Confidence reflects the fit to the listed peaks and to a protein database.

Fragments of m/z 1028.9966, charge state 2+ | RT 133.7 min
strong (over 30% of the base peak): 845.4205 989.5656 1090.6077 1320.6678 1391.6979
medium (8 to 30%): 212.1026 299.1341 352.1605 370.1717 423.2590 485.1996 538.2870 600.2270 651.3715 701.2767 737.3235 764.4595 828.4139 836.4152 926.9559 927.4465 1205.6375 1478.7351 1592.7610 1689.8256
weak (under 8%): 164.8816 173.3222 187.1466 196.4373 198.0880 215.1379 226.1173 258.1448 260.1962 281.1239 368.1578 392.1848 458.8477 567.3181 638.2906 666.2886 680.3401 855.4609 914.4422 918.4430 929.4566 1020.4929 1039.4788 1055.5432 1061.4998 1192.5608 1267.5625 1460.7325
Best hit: FGYPNSAN[Deamidated]DTPQLLDYLK
Estimated confidence: 0.99
Formula: C94H137N21O31 | Theoretical neutral mass: 2055.9789 Da | Precursor error: -0.1 ppm | Matched intensity: 82% | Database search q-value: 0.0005 | Protein: Sugar phosphate isomerase/epimerase (ABID13_002833, A0A3E2VS48) | Residues: 231-248 | Taxon: Enterocloster citroniae | Neutral mass: 2055.979 Da
Peaks accounted for:
- 212.1026: int. PN
- 226.1173: int. PQ
- 260.1962: y(2)
- 281.1239: int. PNS-H2O
- 299.1341: int. PNS
- 368.1578: b(3)
- 370.1717: int. PNSA
- 423.2590: y(3)
- 485.1996: int. PNSAN[Deamidated]
- 538.2870: y(4)
- 600.2270: int. PNSAN[Deamidated]D
- 638.2906: a(6)
- 651.3715: y(5)
- 666.2886: b(6)
- 737.3235: b(7)
- 764.4595: y(6)
- 836.4152: y(15)-H2O++
- 845.4205: y(15)++
- 918.4430: y(16)-NH3++
- 926.9559: y(16)++
- 989.5656: y(8)
- 1020.4929: precursor-NH3++
- 1090.6077: y(9)
- 1205.6375: y(10)
- 1320.6678: y(11)
- 1391.6979: y(12)
- 1460.7325: y(13)-H2O
- 1478.7351: y(13)
- 1592.7610: y(14)
- 1689.8256: y(15)

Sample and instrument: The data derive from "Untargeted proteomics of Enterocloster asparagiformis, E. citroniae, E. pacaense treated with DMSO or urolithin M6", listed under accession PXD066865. Conditions of this sample: material: cell lysate; treatment: vehicle (DMSO); time: 4 h. The digesting enzyme was trypsin. Data were collected on Orbitrap Fusion.